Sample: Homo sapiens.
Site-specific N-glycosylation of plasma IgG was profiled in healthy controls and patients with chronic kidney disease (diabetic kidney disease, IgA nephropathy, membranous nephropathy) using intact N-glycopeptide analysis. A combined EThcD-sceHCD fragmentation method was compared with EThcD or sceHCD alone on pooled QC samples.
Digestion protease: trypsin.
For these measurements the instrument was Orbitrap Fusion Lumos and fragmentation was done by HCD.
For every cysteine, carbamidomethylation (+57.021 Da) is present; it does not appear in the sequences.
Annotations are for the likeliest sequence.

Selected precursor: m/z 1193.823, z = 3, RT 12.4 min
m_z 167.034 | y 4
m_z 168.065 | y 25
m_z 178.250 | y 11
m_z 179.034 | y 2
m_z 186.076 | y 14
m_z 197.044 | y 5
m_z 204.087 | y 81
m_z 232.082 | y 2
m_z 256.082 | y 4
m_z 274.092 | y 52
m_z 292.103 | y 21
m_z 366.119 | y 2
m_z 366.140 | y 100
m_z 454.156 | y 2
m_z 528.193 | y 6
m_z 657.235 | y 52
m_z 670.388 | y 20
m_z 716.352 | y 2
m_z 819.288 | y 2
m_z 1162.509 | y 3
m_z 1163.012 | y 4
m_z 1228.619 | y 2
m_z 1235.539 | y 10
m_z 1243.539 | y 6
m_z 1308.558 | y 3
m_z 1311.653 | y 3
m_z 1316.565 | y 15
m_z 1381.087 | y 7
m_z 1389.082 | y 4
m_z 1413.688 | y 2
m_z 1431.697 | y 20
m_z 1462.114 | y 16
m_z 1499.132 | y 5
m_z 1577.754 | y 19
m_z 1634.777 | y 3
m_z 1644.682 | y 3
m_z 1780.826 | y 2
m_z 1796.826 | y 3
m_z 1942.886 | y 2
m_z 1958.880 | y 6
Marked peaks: no ion series assigned
Call: not identified
Neutral mass: 3578.447 Da